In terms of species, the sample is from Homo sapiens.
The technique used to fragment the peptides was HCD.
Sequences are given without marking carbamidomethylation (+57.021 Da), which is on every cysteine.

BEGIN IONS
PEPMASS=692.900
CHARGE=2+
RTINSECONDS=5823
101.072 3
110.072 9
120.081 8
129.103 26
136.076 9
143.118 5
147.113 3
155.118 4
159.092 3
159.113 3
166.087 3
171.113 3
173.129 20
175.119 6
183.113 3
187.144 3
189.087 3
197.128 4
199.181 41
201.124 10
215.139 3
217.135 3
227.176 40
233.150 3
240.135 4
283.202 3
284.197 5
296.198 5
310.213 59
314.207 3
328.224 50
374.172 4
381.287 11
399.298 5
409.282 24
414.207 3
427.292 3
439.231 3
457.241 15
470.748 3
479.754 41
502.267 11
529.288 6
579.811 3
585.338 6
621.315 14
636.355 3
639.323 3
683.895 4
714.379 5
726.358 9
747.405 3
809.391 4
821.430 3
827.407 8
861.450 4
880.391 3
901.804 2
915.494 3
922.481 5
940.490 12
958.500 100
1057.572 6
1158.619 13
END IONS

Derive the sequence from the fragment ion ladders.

Precursor: m/z 692.900; charge: 2+; neutral mass: 1383.785 Da.

Stepping through the y ions from the C-terminus, beginning from water plus a proton (19.018):
y2 233.150: +214.132 = a gap, perhaps L/I + T
y4 457.241: +224.091 = a gap, perhaps H + S
y5 585.338: +128.097 = K
y6 714.379: +129.041 = E
y7 861.450: +147.071 = F
y8 958.500: +97.050 = P
y9 1057.572: +99.072 = V
y10 1158.619: +101.047 = T
Beyond the last y ion, up to the whole peptide (MH+): 226.17 = possibly L/I + L/I

Beginning at a proton (1.007), read the b ions from the N-terminus:
b2 227.176: +226.169 = possibly L/I + L/I
b3 328.224: +101.048 = T
b4 427.292: +99.068 = V

That gives {226.169}TVPFEK{224.091}{214.132}; these steps do not settle the rest.

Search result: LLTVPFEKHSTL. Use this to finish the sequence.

- LL: calculated 226.168, observed 226.169
- HS: calculated 224.091, observed 224.091
- TL: calculated 214.132, observed 214.132
Peptide mass: 1383.776 Da (calculated).

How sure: very likely, 90%
Assigned peaks: immonium H (110.072); immonium F (120.081); internal TV-CO (173.129); internal TV-H2O (183.113); internal ST (189.087); internal VP (197.128); a2 (199.181); internal TV (201.124); y2-H2O (215.139); b2 (227.176); y2 (233.150); internal LTV-H2O (296.198); b3-H2O (310.213); internal LTV (314.207); b3 (328.224); internal PFE (374.172); a4 (399.298); b4-H2O (409.282); b4 (427.292); y4-H2O (439.231); y4 (457.241); y8-H2O²⁺ (470.748); y8²⁺ (479.754); internal PFEK (502.267); y9²⁺ (529.288); y10²⁺ (579.811); y5 (585.338); y11²⁺ (636.355); internal PFEKH (639.323); precursor-H2O²⁺ (683.895); y6 (714.379); internal PFEKHS (726.358); y7 (861.450); y8-H2O (940.490); y8 (958.500); y9 (1057.572); y10 (1158.619)